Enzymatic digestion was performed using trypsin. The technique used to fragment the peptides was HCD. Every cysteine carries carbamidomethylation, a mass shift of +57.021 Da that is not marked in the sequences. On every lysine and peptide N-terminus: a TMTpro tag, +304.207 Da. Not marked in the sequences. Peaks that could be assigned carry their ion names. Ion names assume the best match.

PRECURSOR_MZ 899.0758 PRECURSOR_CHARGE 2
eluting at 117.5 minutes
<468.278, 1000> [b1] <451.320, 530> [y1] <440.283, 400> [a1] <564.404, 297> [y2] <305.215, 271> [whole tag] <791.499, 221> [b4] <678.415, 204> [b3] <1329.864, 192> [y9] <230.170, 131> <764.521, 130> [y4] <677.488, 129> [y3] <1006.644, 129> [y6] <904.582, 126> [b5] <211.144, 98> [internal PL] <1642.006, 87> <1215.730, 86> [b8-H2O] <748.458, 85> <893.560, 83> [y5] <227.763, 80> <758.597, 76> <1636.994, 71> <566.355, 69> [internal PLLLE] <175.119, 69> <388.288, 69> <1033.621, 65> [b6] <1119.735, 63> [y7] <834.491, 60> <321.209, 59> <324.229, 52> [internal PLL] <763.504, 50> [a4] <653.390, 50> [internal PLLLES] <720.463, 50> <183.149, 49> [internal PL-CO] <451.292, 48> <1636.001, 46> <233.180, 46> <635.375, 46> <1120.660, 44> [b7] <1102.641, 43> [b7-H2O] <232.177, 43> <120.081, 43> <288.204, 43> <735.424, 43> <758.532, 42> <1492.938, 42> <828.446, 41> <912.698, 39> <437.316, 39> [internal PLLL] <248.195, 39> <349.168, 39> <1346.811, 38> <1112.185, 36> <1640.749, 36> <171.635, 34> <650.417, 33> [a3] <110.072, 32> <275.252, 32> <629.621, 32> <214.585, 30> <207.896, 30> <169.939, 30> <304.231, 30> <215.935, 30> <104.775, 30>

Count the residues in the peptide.
Peptide length = 10 residues.

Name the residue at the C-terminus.
That is lysine (K).

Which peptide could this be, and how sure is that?
#1 YPLLLESIIK [high]

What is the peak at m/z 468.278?
Peak at m/z 468.278, assigned b1: the first residue (Y), charge 1+.

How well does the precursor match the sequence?
The m/z calculates to 899.0727, so the error is +3.4 ppm.

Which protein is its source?
Rho guanine nucleotide exchange factor 11 (ARHGEF11, O15085, Homo sapiens), residues 885 to 894.